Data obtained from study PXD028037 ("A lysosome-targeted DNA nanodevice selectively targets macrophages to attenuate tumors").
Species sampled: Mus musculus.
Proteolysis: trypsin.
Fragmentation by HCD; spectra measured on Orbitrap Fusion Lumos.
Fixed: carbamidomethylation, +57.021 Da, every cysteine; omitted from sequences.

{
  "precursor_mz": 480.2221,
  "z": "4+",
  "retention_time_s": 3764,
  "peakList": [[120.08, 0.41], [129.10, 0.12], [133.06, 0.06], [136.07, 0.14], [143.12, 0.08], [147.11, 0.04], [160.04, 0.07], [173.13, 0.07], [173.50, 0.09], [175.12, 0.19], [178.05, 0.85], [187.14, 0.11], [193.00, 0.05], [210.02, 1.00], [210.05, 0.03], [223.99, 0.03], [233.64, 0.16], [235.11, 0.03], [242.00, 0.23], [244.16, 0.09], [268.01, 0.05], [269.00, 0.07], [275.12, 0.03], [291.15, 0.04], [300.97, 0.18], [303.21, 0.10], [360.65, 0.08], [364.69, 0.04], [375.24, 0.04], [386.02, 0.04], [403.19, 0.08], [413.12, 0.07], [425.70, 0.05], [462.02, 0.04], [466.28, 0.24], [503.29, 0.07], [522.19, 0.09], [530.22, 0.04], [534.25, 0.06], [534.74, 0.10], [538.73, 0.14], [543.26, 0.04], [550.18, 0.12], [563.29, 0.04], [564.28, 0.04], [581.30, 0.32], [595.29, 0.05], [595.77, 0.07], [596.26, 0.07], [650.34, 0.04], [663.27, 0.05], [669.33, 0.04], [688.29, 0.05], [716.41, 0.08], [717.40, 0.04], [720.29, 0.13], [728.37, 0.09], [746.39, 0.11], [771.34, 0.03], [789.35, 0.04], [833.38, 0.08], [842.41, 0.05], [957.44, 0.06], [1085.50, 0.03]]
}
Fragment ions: 120.08 Imm-F, 136.07 Imm-Y, 175.12 y1, 233.64 y3++, 291.15 y4++, 303.21 y2, 360.65 b6++, 364.69 y5++, 413.12 b3, 466.28 y3, 522.19 a4, 530.22 b9-NH3++, 534.25 y8-H2O++, 534.74 y8-NH3++, 538.73 b9++, 543.26 y8++, 550.18 b4, 563.29 y4-H2O, 564.28 y4-NH3, 581.30 y4, 663.27 b5, 720.29 b6, 728.37 y5, 833.38 b7, 842.41 y6, 957.44 y7, 1085.50 y8
Top hit: DCHHLGIQN[Deamidated]NFDYKR
Confidence in the match: firm, 98%
PTMs: deamidation on N9
Calculated monoisotopic mass: 1916.8588 Da
Bond coverage: 12 of 14
Source protein: Deoxynucleoside triphosphate triphosphohydrolase SAMHD1 (Samhd1, Q60710)
Protein's organism: Mus musculus
Observed mass: 1916.859 Da